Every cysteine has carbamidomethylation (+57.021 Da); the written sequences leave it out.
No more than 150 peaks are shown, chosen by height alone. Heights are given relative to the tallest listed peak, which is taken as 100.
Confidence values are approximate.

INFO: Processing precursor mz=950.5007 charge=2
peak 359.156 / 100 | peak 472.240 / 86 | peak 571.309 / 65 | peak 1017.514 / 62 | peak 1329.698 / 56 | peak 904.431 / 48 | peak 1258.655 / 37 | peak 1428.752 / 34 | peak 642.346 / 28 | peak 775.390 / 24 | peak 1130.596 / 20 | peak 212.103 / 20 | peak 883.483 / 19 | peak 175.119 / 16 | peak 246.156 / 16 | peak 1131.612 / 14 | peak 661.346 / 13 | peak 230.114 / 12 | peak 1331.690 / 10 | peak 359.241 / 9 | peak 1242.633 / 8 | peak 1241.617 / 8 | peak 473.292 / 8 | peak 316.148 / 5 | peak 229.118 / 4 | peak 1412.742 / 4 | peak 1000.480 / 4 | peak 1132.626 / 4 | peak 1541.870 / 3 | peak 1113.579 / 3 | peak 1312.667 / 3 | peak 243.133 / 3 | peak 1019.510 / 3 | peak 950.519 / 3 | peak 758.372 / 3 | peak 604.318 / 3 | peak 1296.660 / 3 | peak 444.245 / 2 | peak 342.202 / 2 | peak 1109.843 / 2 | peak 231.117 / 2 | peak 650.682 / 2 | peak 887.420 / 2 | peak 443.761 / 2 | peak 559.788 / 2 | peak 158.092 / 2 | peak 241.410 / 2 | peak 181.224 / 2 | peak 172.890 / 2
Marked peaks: [(175.119, "y1 +R"), (246.156, "y2 +A"), (359.241, "y3 +I"), (604.318, "y5 +MN"), (661.346, "y6 +G"), (775.390, "y7 +N"), (904.431, "y8 +E"), (1017.514, "y9 +I"), (1130.596, "y10 +L"), (1258.655, "y11 +Q"), (1329.698, "y12 +A"), (1428.752, "y13 +V"), (230.114, "b2 +(carb)-SV"), (359.156, "b3 +E"), (472.240, "b4 +I"), (571.309, "b5 +V"), (642.346, "b6 +A"), (883.483, "b8 +QL"), (158.092, "y1-NH3"), (758.372, "y7-NH3"), (1000.480, "y9-NH3"), (1113.579, "y10-NH3"), (1241.617, "y11-NH3"), (1312.667, "y12-NH3"), (212.103, "b2-H2O"), (444.245, "a4"), (229.118, "internal-VE"), (243.133, "internal-EI"), (342.202, "internal-VEI"), (231.117, "b2 iso1")]
Top candidate: (carb)-SVEIVAQLIENGMNIAR
Estimated confidence: very likely
Runners-up: none close
Modifications: carbamylation on the N-terminus; Elemental formula: C80H138N24O27S; Monoisotopic mass: 1898.9884 Da; Precursor error: -0.8 ppm; Bonds covered: 14 of 16; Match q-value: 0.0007; Neutral mass: 1898.987 Da

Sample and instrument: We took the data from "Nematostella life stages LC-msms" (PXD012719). Organism: Nematostella vectensis. Digestion: trypsin. Which instrument? Q Exactive. Fragments with a clear isotope pattern were recalculated as singly charged ions.